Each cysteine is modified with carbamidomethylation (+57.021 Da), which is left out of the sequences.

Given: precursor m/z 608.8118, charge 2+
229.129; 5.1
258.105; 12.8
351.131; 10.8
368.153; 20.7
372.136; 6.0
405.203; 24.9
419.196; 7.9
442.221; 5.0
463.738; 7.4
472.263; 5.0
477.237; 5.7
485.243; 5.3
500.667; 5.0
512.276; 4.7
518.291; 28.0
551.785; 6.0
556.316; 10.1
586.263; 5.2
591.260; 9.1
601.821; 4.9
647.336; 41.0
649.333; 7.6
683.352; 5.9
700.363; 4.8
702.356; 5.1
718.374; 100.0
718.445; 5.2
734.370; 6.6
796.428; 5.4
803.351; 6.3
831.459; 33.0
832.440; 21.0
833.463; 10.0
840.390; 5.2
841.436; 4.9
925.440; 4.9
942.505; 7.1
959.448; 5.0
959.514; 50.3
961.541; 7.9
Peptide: EQQLAEIETR (confidence 0.99)
Elemental formula: C50H85N15O20
Precursor mass error: -0.4 ppm
Share of listed intensity explained: 61%
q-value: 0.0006
Protein match: BOS complex subunit NOMO1 (Nomo1, Q6GQT9)
Position in protein: 700-709
Marked peaks:
405.20	y3 +ETR
518.29	y4 +I
647.34	y5 +E
718.37	y6 +A
831.46	y7 +L
959.51	y8 +Q
258.11	b2 +EQ
700.36	y6-H2O
942.51	y8-NH3
368.15	b3-H2O

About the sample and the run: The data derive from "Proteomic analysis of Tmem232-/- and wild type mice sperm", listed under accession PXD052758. Source organism: Mus musculus. Experimental condition: material: sperm from caudal epididymis; time: 8 weeks old; multiplexed genotypes: Tmem232 knockout and wild type. The protease here was trypsin. Instrument of acquisition: timsTOF Pro. Note that fragments of known charge are reported as if singly charged.